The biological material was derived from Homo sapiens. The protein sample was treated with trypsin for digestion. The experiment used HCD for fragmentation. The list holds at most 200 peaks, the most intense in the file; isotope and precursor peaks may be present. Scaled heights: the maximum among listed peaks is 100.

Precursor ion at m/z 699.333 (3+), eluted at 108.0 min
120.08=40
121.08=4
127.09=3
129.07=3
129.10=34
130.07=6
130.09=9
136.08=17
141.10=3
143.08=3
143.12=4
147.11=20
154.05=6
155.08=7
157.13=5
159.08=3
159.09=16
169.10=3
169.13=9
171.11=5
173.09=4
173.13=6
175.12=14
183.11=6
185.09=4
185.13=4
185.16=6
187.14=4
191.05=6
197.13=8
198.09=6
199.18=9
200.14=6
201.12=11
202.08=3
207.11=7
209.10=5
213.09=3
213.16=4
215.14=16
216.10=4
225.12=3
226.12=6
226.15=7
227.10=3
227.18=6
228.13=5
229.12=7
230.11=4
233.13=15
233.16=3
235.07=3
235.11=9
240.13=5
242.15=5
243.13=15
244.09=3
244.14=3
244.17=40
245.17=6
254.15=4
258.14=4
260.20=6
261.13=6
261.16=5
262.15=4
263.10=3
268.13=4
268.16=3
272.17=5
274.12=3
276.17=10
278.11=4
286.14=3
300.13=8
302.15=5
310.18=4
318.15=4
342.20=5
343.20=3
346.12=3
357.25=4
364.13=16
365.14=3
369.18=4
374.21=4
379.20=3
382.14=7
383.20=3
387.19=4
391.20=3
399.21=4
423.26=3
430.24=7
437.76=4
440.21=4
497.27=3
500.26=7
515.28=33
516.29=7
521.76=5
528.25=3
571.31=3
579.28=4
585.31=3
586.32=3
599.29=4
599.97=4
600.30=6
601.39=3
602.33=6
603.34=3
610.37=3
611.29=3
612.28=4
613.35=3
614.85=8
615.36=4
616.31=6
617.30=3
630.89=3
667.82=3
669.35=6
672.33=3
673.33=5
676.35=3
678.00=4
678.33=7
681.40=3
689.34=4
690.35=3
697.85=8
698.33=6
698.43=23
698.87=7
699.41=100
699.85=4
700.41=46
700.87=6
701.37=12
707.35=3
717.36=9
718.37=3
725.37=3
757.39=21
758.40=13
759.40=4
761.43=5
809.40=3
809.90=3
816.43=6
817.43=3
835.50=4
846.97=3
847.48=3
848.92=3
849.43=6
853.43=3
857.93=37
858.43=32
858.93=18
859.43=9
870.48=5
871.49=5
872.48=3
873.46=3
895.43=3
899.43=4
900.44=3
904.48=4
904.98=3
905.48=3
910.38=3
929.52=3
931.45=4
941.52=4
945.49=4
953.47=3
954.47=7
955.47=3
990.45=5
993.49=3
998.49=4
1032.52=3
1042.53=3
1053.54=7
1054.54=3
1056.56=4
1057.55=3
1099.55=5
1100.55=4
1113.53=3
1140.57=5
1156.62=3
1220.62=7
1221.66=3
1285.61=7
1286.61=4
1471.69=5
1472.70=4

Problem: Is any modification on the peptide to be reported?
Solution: Yes, oxidation on M3.

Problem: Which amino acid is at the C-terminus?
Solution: Lysine, written K.

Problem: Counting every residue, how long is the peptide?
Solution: 19 residues in total.

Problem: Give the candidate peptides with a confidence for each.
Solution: FSM(+15.99)PGFKGEGPEVDMNLPK
ID confidence: 99%

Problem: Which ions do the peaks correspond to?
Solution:
y1	147.11
y2	244.17
y3	357.25
y5	602.33
y6	717.36
y7	816.43
y9	1042.53
y9^2+	521.76
y10	1099.55
y12	1285.61
y13^2+	707.35
y15^2+	809.40
y16^2+	857.93
y17^2+	931.45
b2	235.11
b3	382.14
y1-H2O	129.10
y1-NH3	130.09
y2-H2O	226.15
y16-H2O^2+	848.92
b3-CH4SO	318.15
b3-H2O	364.13
a2	207.11
precursor-CH4SO^3+	678.00
internal-GEG	244.09
internal-PGF	302.15
internal-PGFK	430.24
internal-PGFKGE	616.31
imm. F	120.08
imm. F M+1	121.08
y2 M+1	245.17
b3-H2O M+1	365.14
precursor-CH4SO^3+ M+1	678.33
y6 M+1	718.37
y15^2+ M+1	809.90
y7 M+1	817.43
y16-H2O^2+ M+1	849.43
y16^2+ M+1	858.43
y16^2+ M+2	858.93
y16^2+ M+3	859.43
y10 M+1	1100.55
y12 M+1	1286.61

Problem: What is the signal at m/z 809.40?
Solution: Ion: y15^2+. m/z: 809.40. Corresponds to the last 15 residues (GFKGEGPEVDMNLPK), charge 2+.

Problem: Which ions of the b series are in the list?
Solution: b2 and b3.

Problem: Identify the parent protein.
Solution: Neuroblast differentiation-associated protein AHNAK (AHNAK, Q09666), residues 1518 to 1536.

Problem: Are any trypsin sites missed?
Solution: 1, C-terminal to K7.